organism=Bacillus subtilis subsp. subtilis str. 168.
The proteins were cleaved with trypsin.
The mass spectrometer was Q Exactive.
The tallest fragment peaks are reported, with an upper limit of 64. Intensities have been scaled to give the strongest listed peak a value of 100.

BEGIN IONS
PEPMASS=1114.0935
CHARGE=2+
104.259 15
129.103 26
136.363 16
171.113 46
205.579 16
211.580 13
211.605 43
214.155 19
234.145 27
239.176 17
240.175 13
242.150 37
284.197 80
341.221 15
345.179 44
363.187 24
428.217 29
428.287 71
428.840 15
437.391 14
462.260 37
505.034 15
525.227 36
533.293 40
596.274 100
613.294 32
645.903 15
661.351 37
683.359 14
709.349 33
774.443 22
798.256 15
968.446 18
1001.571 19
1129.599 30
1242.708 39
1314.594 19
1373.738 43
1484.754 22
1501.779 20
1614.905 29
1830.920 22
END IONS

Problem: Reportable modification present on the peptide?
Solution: The answer is no.

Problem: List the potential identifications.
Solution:
  QLDANALQMLQNLLQAVESK - very high

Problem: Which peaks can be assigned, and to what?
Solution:
129.10  y1-18
171.11  internal-AV
214.16  a2
234.15  y2
242.15  b2
341.22  internal-NLL
345.18  y3-18
363.19  y3
428.22  b4
462.26  y4
525.23  b5-17
533.29  y5
596.27  b6-17
613.29  b6
661.35  y6
709.35  b7-17
774.44  y7
968.45  b9-17
1001.57  y9
1129.60  y10
1242.71  y11
1373.74  y12
1484.75  y13-17
1501.78  y13
1614.91  y14

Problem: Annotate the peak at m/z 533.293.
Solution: mz=533.293; ion=y5; description=the last 5 residues (AVESK), charge 1+

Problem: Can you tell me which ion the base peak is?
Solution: The ion b6-17 accounts for m/z 596.274: the first 6 residues (QLDANA), charge 1+ after loss of ammonia.

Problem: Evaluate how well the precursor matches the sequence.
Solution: m/z calculated: 1114.0912. Resulting error: +2.1 ppm.

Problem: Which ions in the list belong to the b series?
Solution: b2, b4 and b6.